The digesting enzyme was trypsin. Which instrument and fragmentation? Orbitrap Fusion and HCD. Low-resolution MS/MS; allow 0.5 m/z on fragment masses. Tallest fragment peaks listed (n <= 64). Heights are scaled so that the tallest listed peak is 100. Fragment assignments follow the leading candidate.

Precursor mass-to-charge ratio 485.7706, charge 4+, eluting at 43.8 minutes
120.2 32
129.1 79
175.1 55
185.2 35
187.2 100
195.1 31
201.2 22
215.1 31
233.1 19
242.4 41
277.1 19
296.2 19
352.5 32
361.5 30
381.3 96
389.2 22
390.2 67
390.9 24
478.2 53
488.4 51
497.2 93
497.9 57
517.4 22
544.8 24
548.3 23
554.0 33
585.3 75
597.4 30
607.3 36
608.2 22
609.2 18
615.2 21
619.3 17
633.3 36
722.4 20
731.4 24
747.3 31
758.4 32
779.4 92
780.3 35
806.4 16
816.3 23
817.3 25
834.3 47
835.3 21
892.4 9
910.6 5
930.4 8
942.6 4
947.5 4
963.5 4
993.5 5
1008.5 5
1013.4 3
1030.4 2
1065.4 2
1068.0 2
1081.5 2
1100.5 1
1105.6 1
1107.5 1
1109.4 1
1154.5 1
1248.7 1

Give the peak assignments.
{"175.1": "y1", "585.3": "y5", "722.4": "y6", "779.4": "y7", "390.2": "y7++", "892.4": "y8", "993.5": "y9", "497.2": "y9++", "554.0": "y10++", "597.4": "y11++", "389.2": "b3", "195.1": "b3++", "633.3": "b5", "747.3": "b6", "947.5": "b8", "544.8": "y10-H2O++", "615.2": "b5-H2O", "816.3": "b7-H2O", "817.3": "b7-NH3", "930.4": "b8-NH3", "1030.4": "b9-H2O", "806.4": "a7", "834.3": "b7 or b15++", "120.2": "F immonium", "780.3": "y7 M+1"}

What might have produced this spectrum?
KIFEDNSLTIGHTPLVR
Posterior probability: 99%
Could also be: none

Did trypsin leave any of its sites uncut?
After K1; 1 in total.

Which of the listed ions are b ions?
b3, b5, b6 and b8.